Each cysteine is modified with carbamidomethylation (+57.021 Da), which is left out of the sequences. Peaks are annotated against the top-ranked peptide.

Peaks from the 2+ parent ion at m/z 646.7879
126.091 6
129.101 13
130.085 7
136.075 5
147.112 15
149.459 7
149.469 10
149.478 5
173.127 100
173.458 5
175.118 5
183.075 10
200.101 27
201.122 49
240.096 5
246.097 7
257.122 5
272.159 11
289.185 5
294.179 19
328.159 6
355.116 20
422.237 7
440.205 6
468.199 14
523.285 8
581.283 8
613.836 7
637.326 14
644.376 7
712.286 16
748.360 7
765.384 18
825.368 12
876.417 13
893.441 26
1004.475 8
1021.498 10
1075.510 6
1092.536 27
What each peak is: {"712.286": "y7", "825.368": "y8", "1075.510": "y10", "355.116": "b3", "468.199": "b4", "581.283": "b5", "440.205": "a4"}
Best candidate: GCHILPSHDEGA
Estimated confidence: probable
Modifications: only the fixed ones
Precursor error: -0.2 ppm
Share of listed intensity explained: 15%
Measured neutral mass: 1291.561 Da
Cleavage: one end was not made by the enzyme
Order not fixed by the main ion series: G1-C2, P6-A12

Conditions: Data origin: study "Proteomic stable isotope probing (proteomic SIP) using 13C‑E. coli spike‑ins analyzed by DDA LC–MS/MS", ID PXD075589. Recorded for this sample: organism: mouse gut microbiome with Escherichia coli spike-in; material: feces peptides spiked with E. coli peptides; treatment: 13C-labeled E. coli peptide spike-in; dose: 50 atom% 13C. Digestion of the proteins employed trypsin. Fragmentation was carried out by HCD, with Orbitrap Fusion as the instrument.